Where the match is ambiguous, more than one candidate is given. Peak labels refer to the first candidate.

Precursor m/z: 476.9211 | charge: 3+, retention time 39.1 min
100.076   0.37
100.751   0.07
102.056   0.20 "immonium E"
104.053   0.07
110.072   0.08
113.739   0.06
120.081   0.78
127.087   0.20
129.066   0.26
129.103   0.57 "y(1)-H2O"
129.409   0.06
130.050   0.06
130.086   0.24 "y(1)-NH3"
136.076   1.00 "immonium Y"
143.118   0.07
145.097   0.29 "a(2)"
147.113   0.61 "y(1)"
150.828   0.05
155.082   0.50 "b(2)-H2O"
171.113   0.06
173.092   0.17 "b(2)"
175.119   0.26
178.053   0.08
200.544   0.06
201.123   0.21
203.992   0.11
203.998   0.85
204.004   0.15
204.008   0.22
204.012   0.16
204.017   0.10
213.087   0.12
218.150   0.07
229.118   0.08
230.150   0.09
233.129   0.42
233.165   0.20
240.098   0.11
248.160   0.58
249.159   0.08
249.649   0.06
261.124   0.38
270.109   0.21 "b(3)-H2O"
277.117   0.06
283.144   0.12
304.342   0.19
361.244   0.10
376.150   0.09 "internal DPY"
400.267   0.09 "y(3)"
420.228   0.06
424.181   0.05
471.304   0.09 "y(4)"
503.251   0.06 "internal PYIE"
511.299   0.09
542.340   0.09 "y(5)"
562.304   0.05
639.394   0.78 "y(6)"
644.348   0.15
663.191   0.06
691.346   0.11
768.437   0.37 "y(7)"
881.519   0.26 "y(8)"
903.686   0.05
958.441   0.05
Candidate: ATDPYIEPAAPRK (prob. 0.99)
Mods: none | Elemental formula: C64H101N17O20 | Monoisotopic mass: 1427.7409 Da | Error: +0.4 ppm | Cleavages seen: 8 of 12 | Order taken from the database: A1-T2, D3-Y5, P11-R12

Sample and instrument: Protein cleavage by trypsin. MS/MS acquired on Q Exactive.